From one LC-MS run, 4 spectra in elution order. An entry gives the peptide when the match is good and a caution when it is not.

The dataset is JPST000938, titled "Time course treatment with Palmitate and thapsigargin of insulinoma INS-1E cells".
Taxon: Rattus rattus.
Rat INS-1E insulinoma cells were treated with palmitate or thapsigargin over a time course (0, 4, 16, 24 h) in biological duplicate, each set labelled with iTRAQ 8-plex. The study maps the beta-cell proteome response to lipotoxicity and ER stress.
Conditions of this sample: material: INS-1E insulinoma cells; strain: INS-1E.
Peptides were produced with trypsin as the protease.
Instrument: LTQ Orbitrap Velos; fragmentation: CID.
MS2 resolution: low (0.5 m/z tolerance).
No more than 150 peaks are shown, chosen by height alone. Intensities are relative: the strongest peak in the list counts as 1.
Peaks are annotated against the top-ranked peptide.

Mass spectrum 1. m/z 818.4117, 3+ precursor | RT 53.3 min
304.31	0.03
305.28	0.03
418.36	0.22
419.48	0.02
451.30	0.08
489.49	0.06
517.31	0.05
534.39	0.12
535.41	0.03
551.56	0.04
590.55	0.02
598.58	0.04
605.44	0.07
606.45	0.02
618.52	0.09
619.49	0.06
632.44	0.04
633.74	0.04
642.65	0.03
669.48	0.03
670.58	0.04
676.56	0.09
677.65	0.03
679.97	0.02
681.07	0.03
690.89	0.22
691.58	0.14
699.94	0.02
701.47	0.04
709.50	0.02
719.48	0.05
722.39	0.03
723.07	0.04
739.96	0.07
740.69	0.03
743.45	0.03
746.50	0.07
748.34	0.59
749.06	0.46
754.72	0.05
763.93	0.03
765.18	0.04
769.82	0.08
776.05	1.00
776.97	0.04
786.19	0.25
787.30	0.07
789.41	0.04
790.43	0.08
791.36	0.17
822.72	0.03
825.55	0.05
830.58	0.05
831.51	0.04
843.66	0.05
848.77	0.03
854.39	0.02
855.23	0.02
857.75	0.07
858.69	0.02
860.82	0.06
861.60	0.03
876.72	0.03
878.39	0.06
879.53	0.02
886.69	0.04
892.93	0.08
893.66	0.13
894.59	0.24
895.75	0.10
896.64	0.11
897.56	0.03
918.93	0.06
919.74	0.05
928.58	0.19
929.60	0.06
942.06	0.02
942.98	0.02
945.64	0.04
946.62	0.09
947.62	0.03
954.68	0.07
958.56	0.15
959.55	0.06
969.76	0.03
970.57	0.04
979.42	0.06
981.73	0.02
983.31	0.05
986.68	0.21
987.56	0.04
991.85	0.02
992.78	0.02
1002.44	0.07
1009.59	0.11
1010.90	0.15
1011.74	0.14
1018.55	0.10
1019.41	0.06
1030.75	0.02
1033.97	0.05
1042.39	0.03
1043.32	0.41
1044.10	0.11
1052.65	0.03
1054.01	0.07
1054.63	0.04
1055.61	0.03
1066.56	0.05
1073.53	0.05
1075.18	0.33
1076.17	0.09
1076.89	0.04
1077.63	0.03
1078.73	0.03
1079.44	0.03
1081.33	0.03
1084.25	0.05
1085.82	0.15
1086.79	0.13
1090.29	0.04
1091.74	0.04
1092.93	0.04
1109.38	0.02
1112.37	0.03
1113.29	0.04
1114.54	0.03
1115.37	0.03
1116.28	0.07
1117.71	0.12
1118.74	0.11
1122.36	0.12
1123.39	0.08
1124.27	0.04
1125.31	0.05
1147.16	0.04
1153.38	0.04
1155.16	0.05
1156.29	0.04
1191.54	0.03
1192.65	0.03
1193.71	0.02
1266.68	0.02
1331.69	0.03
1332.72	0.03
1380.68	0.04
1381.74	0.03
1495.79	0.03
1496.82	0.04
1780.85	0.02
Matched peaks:
b1: 418.36
b1 isotope: 419.48
y1: 451.30
b3: 618.52
y9^2: 676.56
b9^2: 690.89
b4: 746.50
b10^2: 748.34
b6-18: 928.58
b6-18 isotope: 929.60
b6: 946.62
b6 isotope: 947.62
y6: 958.56
y6 isotope: 959.55
y15-18^2: 1009.59
y15^2: 1018.55
y7: 1073.53
b9: 1380.68
b9 isotope: 1381.74
b10: 1495.79
Peptide call: [+304.2054]-LAEQAERYDDM[+15.9949]ASAMK[+304.2054]
Confidence: moderate, 70%
Close rivals: another sequence or form - very weak, 30%
Precursor neutral mass: 2452.213 Da

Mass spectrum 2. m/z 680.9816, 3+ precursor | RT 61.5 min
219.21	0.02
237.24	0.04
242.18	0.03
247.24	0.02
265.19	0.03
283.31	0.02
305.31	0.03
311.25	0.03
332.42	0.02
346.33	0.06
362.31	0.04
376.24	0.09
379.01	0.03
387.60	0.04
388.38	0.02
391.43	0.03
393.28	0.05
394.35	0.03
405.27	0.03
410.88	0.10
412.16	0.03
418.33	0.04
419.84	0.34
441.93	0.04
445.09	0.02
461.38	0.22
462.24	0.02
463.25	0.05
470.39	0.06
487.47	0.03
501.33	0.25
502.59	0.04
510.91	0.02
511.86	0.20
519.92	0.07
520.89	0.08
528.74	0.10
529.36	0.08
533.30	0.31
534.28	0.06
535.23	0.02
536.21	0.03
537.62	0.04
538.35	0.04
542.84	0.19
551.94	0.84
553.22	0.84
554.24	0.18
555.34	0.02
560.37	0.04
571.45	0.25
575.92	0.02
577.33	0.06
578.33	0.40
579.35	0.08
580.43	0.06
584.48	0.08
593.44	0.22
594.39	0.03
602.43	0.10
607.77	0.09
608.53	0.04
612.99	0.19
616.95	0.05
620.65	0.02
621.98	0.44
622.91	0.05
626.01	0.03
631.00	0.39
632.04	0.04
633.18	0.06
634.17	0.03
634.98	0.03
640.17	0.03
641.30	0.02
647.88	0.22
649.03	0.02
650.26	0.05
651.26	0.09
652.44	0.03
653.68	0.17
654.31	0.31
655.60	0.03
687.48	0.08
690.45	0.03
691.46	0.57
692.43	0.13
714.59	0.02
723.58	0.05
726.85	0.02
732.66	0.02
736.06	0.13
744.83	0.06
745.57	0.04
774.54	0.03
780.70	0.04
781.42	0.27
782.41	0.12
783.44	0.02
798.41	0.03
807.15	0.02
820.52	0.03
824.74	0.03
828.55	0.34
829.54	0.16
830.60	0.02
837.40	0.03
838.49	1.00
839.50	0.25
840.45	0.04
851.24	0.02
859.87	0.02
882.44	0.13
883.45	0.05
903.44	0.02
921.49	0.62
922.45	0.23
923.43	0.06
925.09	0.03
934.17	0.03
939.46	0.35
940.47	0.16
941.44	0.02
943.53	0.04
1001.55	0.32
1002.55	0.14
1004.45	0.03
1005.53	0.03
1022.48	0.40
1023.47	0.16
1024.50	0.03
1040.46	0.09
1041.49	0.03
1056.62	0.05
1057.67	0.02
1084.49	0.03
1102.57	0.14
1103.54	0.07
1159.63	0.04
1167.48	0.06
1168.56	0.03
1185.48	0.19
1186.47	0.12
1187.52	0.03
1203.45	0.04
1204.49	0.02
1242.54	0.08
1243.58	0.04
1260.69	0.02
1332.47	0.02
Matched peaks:
b1: 362.31
y2-17: 376.24
y2: 393.28
b5^2: 419.84
y7-18^2: 461.38
b2: 463.25
b6^2: 501.33
y8-18^2: 511.86
y8^2: 520.89
b7-18^2: 542.84
b7^2: 551.94
y3: 553.22
y3 isotope: 554.24
b3-18: 560.37
b8-18^2: 571.45
b3: 578.33
b3 isotope: 579.35
y9-18^2: 593.44
y9^2: 602.43
b9-18^2: 621.98
b9^2: 631.00
y4-18: 650.26
y4-17: 651.26
y4-17 isotope: 652.44
b4: 691.46
b4 isotope: 692.43
b11-18^2: 736.06
y5: 781.42
y5 isotope: 782.41
b5-18: 820.52
b5: 838.49
b5 isotope: 839.50
y6: 882.44
y6 isotope: 883.45
y7: 939.46
y7 isotope: 940.47
b6: 1001.55
b6 isotope: 1002.55
y8: 1040.46
y8 isotope: 1041.49
b7: 1102.57
b7 isotope: 1103.54
b8: 1159.63
b9: 1260.69
Peptide call: [+304.2054]-GTDIM[+15.9949]YTGTLDC[+57.0215]W[+31.9898]R
Confidence: strong, 90%
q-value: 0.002
Precursor neutral mass: 2039.923 Da

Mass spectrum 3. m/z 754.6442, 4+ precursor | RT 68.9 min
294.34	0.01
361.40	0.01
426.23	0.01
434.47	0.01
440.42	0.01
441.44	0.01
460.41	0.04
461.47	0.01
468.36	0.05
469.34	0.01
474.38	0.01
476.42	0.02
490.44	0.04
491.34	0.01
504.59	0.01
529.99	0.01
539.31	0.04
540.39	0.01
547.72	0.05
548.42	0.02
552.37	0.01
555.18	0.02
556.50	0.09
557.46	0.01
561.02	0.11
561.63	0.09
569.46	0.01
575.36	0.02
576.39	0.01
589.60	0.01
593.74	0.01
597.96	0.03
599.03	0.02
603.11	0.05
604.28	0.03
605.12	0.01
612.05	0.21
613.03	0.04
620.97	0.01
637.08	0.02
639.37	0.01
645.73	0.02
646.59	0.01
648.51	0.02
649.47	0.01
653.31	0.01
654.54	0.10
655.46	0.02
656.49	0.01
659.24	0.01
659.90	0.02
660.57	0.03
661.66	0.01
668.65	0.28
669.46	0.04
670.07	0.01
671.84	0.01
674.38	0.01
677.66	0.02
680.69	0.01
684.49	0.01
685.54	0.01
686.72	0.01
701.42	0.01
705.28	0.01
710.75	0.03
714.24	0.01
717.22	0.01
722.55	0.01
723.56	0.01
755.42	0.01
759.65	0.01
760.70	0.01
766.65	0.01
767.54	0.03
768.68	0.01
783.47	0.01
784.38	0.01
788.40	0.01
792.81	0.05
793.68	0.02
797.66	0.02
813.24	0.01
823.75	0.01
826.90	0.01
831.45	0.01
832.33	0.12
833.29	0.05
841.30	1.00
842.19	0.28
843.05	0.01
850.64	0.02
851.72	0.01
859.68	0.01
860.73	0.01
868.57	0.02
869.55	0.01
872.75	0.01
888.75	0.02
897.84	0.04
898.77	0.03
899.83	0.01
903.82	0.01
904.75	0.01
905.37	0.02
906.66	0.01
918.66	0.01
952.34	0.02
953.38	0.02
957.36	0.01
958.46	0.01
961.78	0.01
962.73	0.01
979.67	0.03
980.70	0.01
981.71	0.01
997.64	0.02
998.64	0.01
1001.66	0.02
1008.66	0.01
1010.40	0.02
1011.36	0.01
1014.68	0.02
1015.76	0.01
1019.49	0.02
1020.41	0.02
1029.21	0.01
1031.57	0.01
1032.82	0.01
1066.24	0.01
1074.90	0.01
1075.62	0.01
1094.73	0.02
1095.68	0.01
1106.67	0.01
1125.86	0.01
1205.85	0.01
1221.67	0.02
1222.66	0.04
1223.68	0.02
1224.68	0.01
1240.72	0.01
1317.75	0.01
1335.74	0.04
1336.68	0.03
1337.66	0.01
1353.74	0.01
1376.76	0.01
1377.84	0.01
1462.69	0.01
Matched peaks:
y4: 460.41
y4 isotope: 461.47
b1: 468.36
b1 isotope: 469.34
b2: 539.31
b2 isotope: 540.39
y7^2 or y12^3: 561.02
b8^2: 612.05
b3: 654.54
b3 isotope: 655.46
b9^2: 668.65
b4: 767.54
b4 isotope: 768.68
y11^2: 792.81
y12^2: 841.30
b5: 868.57
b5 isotope: 869.55
y13^2: 897.84
b6-18: 979.67
b6-18 isotope: 980.70
b6: 997.64
b6 isotope: 998.64
y15^2: 1010.40
b8: 1222.66
b8 isotope: 1223.68
b9: 1335.74
b9 isotope: 1336.68
Peptide call: [+304.2054]-YADLTED[-18.0106]QLPSC[+57.0215]ESLK[+304.2054]DTIAR
Confidence: very weak, 35%
Close rivals: [+304.2054]-YADLT[-18.0106]EDQLPSC[+57.0215]ESLK[+304.2054]DTIAR - very weak, 30%; [+304.2054]-YADLTE[-18.0106]DQLPSC[+57.0215]ESLK[+304.2054]DTIAR - very weak, 20%
The fragments leave the site open.
Precursor neutral mass: 3014.548 Da

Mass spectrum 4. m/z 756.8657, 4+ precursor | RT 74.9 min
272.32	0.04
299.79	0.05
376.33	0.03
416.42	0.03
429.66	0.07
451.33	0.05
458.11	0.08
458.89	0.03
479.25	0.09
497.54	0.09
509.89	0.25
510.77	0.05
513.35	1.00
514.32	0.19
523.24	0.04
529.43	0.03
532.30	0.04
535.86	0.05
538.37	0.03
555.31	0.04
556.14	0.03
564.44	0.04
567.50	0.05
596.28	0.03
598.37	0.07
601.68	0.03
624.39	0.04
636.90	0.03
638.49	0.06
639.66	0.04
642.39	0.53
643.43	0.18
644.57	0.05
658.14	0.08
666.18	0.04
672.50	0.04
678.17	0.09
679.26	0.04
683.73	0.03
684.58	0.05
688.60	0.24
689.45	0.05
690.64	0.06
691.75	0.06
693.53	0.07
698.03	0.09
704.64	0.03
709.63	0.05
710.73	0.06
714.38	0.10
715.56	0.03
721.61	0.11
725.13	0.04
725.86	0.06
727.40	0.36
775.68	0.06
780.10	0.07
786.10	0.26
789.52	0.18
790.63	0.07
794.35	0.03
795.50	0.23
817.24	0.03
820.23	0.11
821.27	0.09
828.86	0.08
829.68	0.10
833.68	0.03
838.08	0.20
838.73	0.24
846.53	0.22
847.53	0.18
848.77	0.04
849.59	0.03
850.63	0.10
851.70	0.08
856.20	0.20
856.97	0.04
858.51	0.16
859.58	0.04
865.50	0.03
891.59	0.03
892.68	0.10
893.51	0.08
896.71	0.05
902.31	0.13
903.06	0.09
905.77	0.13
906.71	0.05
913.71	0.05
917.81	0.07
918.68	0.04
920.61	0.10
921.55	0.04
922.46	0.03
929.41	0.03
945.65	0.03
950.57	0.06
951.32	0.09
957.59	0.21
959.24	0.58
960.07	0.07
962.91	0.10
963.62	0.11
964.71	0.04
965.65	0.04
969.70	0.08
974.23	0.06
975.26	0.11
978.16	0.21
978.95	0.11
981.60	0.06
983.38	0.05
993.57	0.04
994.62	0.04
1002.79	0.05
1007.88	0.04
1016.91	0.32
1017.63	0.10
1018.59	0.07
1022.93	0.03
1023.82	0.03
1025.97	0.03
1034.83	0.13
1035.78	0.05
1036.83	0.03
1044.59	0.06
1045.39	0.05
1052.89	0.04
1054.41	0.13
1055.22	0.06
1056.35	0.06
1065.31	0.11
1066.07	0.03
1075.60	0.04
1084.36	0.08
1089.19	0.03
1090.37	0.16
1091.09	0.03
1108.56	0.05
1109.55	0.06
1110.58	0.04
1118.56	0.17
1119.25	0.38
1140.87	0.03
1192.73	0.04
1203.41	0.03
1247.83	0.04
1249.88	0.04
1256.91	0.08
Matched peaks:
y4: 513.35
y4 isotope: 514.32
a2: 538.37
y5-18: 624.39
y5: 642.39
y5 isotope: 643.43
y6: 789.52
y6 isotope: 790.63
y7: 846.53
b12^2: 902.31
b13^2: 959.24
y8: 993.57
b14^2: 1016.91
b15^2: 1090.37
y9: 1108.56
b16^2: 1118.56
Peptide call: [+304.2054]-C[+57.0215]TYLVLDEADRM[+31.9898]LDM[+15.9949]GFEPQIR
Confidence: moderate, 70%
Close rivals: another sequence or form - very weak, 30%
Precursor neutral mass: 3023.434 Da